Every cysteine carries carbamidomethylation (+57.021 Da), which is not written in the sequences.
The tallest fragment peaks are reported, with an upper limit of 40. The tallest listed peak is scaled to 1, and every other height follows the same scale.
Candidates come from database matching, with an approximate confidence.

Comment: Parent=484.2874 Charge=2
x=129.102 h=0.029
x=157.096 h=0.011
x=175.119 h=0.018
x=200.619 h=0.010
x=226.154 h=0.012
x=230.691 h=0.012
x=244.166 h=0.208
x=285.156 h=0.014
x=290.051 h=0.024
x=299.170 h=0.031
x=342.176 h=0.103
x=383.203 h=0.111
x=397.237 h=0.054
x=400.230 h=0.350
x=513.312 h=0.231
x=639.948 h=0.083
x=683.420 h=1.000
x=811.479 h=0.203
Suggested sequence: (carb)-LQGLIPGAR
Confidence: very likely
Alternatives: none in contention
Molecular formula: C42H74N14O12 | Calculated monoisotopic mass: 966.5611 Da | Bond coverage: 6 of 8 | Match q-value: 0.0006 | Protein's organism: Homo sapiens | Stretches of unproven order: P6-A8
Peak assignments:
y7	683.420
y4	400.230
y5	513.312
y8	811.479
y4-NH3	383.203
b3	342.176
internal QGL	299.170
a1	129.102
y1	175.119
b2	285.156
b1	157.096
y4 2+	200.619

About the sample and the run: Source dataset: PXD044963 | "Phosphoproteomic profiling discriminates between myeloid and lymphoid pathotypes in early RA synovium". Species: Homo sapiens. Sample conditions: material: synovial tissue biopsy; clinical group: rheumatoid arthritis, myeloid pathotype; treatment: none (treatment-naive); extract: total proteome. Enzymatic digestion was performed using trypsin. Measured on Q Exactive.